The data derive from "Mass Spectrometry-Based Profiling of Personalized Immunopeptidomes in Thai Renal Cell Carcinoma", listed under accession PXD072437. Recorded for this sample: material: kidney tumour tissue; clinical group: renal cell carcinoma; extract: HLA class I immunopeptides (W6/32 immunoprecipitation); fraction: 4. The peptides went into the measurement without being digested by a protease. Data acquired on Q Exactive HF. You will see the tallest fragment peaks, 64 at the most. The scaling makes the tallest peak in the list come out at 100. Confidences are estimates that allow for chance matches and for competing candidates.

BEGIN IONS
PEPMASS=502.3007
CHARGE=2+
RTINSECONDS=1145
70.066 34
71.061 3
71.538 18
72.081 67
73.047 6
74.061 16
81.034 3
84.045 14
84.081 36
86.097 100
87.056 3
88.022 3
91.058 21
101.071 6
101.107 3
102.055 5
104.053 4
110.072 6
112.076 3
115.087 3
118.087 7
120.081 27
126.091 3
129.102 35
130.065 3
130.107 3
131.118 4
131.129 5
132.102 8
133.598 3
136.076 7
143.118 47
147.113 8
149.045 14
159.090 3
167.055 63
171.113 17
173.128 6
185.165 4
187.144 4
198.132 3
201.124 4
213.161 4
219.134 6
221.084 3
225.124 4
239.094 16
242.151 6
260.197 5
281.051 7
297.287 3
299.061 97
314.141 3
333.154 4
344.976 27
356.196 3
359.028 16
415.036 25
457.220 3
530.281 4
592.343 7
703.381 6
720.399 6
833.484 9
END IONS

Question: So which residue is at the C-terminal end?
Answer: Residue: lysine (K).

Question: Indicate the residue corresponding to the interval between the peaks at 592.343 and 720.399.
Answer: Observed difference: 128.056. Matching residue: glutamine (Q). Residue mass: 128.059.

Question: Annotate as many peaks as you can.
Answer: 72.081: V immonium; 84.045: Q-NH3 immonium; 84.081: K-NH3 immonium; 86.097: L/I immonium; 87.056: N immonium; 101.071: Q immonium; 101.107: K immonium; 120.081: F immonium; 129.102: y1-H2O; 130.107: y1-H2O isotope; 143.118: a2; 147.113: y1; 171.113: b2; 260.197: y2; 333.154: internal NAF; 592.343: y5; 703.381: y6-NH3; 720.399: y6; 833.484: y7

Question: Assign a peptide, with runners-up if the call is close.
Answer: AVLQNAFLK [95%]

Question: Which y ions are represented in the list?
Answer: y1, y2, y5, y6 and y7.

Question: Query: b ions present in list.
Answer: b2.

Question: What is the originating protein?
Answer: WD repeat and FYVE domain-containing protein 3 (WDFY3, Q8IZQ1), residues 385 to 393.